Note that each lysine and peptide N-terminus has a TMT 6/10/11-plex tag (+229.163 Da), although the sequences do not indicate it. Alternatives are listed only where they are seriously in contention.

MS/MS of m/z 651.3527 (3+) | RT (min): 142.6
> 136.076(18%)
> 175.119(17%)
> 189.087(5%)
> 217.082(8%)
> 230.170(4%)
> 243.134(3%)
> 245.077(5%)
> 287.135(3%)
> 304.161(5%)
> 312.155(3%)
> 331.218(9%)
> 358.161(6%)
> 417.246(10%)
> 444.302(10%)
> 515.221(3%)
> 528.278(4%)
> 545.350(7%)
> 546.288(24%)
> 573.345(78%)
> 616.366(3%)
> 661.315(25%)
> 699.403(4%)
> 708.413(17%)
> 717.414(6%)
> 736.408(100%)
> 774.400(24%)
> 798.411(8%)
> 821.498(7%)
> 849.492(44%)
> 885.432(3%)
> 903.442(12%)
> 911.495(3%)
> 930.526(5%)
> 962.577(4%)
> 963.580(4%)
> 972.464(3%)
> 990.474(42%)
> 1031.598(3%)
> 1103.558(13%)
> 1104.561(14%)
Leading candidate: TIEYIISELDELER - high
Modified residues: only the fixed ones
Elemental formula: C84[13C]4H143N18[15N]O30
Precursor mass error: +0.5 ppm
Cleavages seen: 13 of 13
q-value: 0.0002
Species: Drosophila melanogaster
Observed mass: 1951.036 Da
Peak labels: 136.076 = Y immonium, 175.119 = y1, 189.087 = internal SE-CO, 217.082 = internal SE, 230.170 = cleaved tag, 243.134 = internal IE, 245.077 = internal DE, 287.135 = y2-NH3, 304.161 = y2, 331.218 = b1, 358.161 = internal ELD, 417.246 = y3, 444.302 = b2, 528.278 = y4-H2O, 545.350 = a3, 546.288 = y4, 573.345 = b3, 661.315 = y5, 708.413 = a4, 736.408 = b4, 774.400 = y6, 821.498 = a5, 849.492 = b5, 885.432 = y7-H2O, 903.442 = y7, 962.577 = b6, 963.580 = b6 iso1, 972.464 = y8-H2O, 990.474 = y8, 1031.598 = b7-H2O, 1103.558 = y9, 1104.561 = y9 iso1

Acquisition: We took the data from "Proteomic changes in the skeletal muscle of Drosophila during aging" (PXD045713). The sample originates from Drosophila melanogaster. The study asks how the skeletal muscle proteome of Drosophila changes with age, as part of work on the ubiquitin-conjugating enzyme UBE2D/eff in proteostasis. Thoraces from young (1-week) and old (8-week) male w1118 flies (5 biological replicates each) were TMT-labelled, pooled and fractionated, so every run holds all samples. Sample conditions: run type: fraction series; strain: w1118; material: thorax (skeletal muscle), male; mixed conditions: age 1 week and 8 weeks; fraction: 14. Cleaved with trypsin. Acquired on Orbitrap Fusion with HCD.